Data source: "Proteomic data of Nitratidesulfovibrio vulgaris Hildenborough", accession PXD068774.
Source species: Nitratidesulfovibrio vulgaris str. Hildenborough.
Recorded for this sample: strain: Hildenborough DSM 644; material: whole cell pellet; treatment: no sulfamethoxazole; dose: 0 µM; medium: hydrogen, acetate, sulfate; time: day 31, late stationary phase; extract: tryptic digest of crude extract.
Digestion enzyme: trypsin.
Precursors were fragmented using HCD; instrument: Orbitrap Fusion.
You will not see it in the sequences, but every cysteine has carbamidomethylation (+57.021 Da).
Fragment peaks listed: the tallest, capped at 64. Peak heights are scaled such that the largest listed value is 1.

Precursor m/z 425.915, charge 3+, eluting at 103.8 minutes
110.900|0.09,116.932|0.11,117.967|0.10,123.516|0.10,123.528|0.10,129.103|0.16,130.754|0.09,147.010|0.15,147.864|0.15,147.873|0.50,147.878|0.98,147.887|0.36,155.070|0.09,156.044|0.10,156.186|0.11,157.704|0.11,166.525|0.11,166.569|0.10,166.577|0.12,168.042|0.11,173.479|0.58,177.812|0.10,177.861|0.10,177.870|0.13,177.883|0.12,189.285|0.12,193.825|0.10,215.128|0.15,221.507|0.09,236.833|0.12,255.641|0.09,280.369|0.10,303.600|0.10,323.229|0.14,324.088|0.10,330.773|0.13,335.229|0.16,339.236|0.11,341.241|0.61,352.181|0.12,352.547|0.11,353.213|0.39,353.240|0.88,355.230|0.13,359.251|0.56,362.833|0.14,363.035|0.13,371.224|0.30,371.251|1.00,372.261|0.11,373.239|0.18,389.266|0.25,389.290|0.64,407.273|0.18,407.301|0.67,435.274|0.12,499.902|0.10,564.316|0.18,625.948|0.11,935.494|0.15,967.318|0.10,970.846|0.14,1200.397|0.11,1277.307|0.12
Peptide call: LVKEEIELFR, probable, 90%
Share of listed intensity explained: 3%; Protein match: Negative regulator of flagellin synthesis (flgM, Q72EP6); Species: Nitratidesulfovibrio vulgaris; Neutral mass: 1274.723 Da
Fragment ions:
y(4): 564.32
y(7): 935.49
y(3): 435.27